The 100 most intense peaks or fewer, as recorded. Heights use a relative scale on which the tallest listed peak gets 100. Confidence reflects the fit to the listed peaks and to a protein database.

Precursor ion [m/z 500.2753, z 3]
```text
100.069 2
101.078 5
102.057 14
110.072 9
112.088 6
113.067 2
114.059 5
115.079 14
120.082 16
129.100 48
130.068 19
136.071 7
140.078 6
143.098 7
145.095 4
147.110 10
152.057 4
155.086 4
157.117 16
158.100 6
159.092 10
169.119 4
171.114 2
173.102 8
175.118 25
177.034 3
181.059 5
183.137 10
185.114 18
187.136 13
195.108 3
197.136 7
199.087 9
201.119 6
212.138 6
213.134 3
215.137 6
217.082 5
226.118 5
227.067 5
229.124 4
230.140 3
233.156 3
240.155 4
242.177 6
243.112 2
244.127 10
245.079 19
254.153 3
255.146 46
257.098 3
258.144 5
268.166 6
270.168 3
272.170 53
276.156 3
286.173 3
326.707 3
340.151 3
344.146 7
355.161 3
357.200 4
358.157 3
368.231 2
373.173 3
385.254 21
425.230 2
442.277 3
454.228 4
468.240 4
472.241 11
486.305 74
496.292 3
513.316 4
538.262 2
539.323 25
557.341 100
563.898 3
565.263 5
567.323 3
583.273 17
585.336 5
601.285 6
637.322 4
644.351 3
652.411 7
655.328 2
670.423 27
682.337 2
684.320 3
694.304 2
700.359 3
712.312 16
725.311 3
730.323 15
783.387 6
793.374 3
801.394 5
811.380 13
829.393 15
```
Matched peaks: 112.09 -> R-NH3 immonium; 175.12 -> y1; 215.14 -> TI internal; 217.08 -> a2; 227.07 -> b2-H2O; 244.13 -> KD internal; 245.08 -> b2; 255.15 -> y2-NH3; 268.17 -> LAT-H2O internal; 270.17 -> y5-H2O(2+); 272.17 -> y2; 286.17 -> LAT internal; 326.71 -> y6-H2O(2+); 340.15 -> b3-H2O; 344.15 -> DEV internal; 355.16 -> KDE-H2O internal; 358.16 -> b3; 368.23 -> y3-NH3; 373.17 -> KDE internal; 385.25 -> y3; 468.24 -> b4-H2O; 472.24 -> DLKD internal; 486.31 -> y4; 539.32 -> y5-H2O; 557.34 -> y5; 583.27 -> b5-H2O; 601.29 -> b5; 652.41 -> y6-H2O; 670.42 -> y6; 712.31 -> b6-H2O; 730.32 -> b6; 801.39 -> a7; 811.38 -> b7-H2O; 829.39 -> b7
Call: EDLKDEVLATIPR (prob. 0.99)
Modifications: none | Formula: C65H111N17O23 | Theoretical neutral mass: 1497.8039 Da | Explained intensity: 58% | Bonds covered: 10 of 12 | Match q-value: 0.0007 | Neutral mass: 1497.804 Da

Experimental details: Species sampled: Solanum tuberosum. Conditions of this sample: material: tuber tissue. Protease used: trypsin. Instrument = Q Exactive.